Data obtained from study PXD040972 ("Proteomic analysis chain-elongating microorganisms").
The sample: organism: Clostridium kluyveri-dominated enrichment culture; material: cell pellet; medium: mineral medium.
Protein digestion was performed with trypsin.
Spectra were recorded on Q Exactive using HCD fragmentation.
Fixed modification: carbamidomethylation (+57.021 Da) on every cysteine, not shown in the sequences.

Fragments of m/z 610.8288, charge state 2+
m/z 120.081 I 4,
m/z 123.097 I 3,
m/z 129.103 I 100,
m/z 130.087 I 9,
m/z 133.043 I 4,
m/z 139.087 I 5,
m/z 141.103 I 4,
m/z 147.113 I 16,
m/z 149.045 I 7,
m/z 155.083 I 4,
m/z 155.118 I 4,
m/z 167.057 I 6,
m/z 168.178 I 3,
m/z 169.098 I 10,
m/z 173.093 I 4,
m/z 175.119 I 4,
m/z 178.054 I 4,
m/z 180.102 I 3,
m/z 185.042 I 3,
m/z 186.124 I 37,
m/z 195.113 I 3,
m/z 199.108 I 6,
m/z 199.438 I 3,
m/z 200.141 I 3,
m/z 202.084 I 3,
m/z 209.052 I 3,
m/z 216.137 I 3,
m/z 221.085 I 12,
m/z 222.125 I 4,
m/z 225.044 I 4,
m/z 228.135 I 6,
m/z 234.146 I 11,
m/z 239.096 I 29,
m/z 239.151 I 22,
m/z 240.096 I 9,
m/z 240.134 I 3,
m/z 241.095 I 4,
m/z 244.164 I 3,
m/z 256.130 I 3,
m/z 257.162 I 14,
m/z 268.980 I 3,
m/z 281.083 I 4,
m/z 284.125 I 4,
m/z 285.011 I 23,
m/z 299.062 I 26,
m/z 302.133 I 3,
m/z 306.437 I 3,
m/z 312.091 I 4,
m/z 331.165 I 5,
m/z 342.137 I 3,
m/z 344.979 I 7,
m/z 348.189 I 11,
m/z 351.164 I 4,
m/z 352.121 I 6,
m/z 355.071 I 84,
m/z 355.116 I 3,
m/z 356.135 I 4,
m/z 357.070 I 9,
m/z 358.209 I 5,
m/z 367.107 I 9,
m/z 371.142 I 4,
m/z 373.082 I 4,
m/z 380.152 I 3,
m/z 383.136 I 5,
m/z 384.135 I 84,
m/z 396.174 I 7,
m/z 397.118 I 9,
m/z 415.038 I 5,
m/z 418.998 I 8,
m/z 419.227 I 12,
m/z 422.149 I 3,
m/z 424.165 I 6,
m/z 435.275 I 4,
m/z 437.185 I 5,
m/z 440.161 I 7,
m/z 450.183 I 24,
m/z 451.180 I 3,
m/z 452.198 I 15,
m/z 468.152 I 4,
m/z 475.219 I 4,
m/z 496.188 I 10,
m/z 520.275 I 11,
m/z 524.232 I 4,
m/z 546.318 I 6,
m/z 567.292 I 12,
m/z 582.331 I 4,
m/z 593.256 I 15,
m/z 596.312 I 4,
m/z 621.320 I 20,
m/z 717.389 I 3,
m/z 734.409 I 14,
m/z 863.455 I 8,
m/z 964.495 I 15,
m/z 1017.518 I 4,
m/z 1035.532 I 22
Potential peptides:
- GKATEITTANSK | 99%
Calculated mass: 1219.6408 Da
Mass error: +1.8 ppm
Backbone bonds with an ion: 10 of 11
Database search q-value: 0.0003
Interpreted peaks: 129.10 = y1-18; 130.09 = y1-17; 147.11 = y1; 169.10 = b2-17; 186.12 = b2; 216.14 = y2-18; 234.15 = y2; 239.15 = b3-18; 240.13 = b3-17; 257.16 = b3; 331.17 = y3-17; 348.19 = y3; 358.21 = b4; 419.23 = y4; 520.28 = y5; 582.33 = b6-18; 621.32 = y6; 717.39 = y7-17; 734.41 = y7; 863.46 = y8; 964.50 = y9; 1017.52 = y10-18; 1035.53 = y10